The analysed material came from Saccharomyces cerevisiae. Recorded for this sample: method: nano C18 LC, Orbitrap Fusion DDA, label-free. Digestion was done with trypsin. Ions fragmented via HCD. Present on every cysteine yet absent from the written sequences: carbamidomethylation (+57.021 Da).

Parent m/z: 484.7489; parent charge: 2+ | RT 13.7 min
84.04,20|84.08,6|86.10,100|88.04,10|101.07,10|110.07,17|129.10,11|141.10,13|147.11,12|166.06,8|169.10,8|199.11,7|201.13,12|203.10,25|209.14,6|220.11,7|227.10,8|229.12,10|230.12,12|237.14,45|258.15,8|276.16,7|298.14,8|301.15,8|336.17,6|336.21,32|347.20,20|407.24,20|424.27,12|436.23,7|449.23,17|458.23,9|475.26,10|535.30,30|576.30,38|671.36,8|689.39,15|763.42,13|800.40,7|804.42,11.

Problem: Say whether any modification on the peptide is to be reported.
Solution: No, none.

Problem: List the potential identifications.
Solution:
#1 APEALFHPS: highly likely

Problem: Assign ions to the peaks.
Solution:
86.10,immonium L/I
203.10,y2+
84.04,immonium E-H2O
449.23,y8++
110.07,immonium H
141.10,a2+
88.04,y1-H2O+
169.10,b2+
671.36,y6+
298.14,b3+
800.40,y7+

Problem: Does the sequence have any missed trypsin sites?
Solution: None.

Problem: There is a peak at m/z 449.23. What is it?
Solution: That peak, m/z 449.23, is y8++: the last 8 residues (PEALFHPS), charge 2+.